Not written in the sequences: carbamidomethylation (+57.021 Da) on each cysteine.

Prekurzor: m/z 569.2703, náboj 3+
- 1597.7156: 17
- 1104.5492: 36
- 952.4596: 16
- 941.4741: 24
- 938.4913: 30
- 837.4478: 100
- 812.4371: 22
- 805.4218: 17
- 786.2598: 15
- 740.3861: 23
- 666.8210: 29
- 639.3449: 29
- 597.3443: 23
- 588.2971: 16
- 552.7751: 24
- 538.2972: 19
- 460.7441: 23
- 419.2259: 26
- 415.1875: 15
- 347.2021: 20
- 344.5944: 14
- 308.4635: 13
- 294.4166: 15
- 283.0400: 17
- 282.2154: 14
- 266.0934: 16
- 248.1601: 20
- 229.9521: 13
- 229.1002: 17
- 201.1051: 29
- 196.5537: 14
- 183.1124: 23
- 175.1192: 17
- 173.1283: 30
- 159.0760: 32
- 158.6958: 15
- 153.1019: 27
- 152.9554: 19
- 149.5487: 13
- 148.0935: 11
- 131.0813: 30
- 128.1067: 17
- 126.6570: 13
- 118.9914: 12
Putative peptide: TGQSPMYENTHLATR (prob. 99%)
PTMs: none | Chemical formula: C71H112N22O25S | Precursor error: +0.1 ppm | Cleavages seen: 8 of 14 | Species: Sparus aurata | Neutral mass: 1704.789 Da | Order taken from the database: T1-G2, Q3-S4, P5-M6, N9-T10, H11-L12, A13-T14
Peaks accounted for:
m/z 175.1192: y1 +R
m/z 347.2021: y3 +AT
m/z 597.3443: y5 +HL
m/z 812.4371: y7 +NT
m/z 941.4741: y8 +E
m/z 1104.5492: y9 +Y
m/z 552.7751: y9++
m/z 666.8210: y11++ +PM
m/z 159.0760: b2 +TG
m/z 131.0813: a2
Likely co-fragmented peptide: VTTPTTTVYR (2+, m/z 569.81): y4 538.2972, y5 639.3449, y7 837.4478, y8 938.4913

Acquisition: Species: Sparus aurata. The sample: material: liver; trial: overcrowding; time: 54 days. Cleavage enzyme: trypsin. Spectra from Q Exactive.